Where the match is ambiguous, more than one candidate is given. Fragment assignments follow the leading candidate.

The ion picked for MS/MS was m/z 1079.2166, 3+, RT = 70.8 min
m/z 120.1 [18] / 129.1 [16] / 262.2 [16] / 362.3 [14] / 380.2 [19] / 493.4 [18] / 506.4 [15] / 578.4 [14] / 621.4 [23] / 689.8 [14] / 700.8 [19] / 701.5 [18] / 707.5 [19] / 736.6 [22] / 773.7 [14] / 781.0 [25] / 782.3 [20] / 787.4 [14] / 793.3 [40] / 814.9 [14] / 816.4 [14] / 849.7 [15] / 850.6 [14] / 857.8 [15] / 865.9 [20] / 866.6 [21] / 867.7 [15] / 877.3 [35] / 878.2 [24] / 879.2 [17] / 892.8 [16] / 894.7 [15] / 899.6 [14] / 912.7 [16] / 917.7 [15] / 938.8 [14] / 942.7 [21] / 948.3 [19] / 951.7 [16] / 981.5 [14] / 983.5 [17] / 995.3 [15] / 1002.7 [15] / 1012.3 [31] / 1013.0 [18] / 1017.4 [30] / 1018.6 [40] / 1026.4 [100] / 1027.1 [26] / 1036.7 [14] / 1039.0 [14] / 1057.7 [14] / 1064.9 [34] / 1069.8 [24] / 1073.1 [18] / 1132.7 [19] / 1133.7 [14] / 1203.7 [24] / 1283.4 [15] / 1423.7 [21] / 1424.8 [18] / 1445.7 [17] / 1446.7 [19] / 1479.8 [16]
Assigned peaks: 816.4 -> y7+; 1132.7 -> y10+; 1203.7 -> y11+; 782.3 -> y14++; 380.2 -> b3+; 493.4 -> b4+; 621.4 -> b5+; 578.4 -> b10++; 707.5 -> b12++; 781.0 -> b13++; 894.7 -> b15++; 951.7 -> b16++; 1017.4 -> b17++; 129.1 -> y1-H2O+; 362.3 -> b3-H2O+; 942.7 -> b16-H2O++; 1018.6 -> y9+ or b9+; 120.1 -> immonium F; 1133.7 -> y10+ isotope
Candidate: EIHLQIGQVHEEFINNMANTTVESLIQK
Confidence: 99%
Modifications: none
Calculated mass: 3234.6343 Da
Share of listed intensity explained: 29%
Bonds covered: 12 of 27
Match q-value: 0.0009
Organism: Homo sapiens
Neutral mass: 3234.628 Da
Stretches of unproven order: E1-H3, I6-H10, N19-T21, V22-K28

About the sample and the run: The analysed material came from Homo sapiens. Digest: trypsin. The instrument was Orbitrap Fusion, and the fragmentation method was HCD. Fragment m/z values are accurate only to about 0.5.